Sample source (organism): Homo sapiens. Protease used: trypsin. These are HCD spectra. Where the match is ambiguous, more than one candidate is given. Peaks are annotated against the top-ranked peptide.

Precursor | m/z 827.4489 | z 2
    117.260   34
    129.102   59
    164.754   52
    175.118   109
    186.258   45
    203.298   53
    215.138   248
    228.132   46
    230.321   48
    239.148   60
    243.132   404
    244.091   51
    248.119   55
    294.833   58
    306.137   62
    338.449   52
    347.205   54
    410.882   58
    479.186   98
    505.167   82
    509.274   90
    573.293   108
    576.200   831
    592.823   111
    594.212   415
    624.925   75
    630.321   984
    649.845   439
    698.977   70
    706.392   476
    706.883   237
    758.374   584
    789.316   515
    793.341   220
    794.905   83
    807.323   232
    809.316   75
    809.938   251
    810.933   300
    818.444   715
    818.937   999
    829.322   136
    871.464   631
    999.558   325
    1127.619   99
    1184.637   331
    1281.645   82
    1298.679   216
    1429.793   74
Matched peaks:
m/z 175.118: y1
m/z 347.205: y3
m/z 573.293: y5
m/z 630.321: y6
m/z 758.374: y7
m/z 871.464: y8
m/z 999.558: y9
m/z 1127.619: y10
m/z 1184.637: y11
m/z 592.823: y11²⁺
m/z 1298.679: y12
m/z 649.845: y12²⁺
m/z 706.392: y13²⁺
m/z 243.132: b2
m/z 1281.645: y12-NH3
m/z 509.274: b5-H2O
m/z 215.138: a2
m/z 818.444: p-H2O²⁺
m/z 818.937: p-NH3²⁺
m/z 228.132: int LN
Peptide candidates:
#1 ELLNGQKLQGPETAR - firm, 99%
PTMs: none; Molecular formula: C70H120N22O24; Calculated monoisotopic mass: 1652.8846 Da; Intensity explained: 62%; From protein: Glycerol-3-phosphate dehydrogenase [NAD(+)], cytoplasmic (GPD1, P21695); Observed mass: 1652.883 Da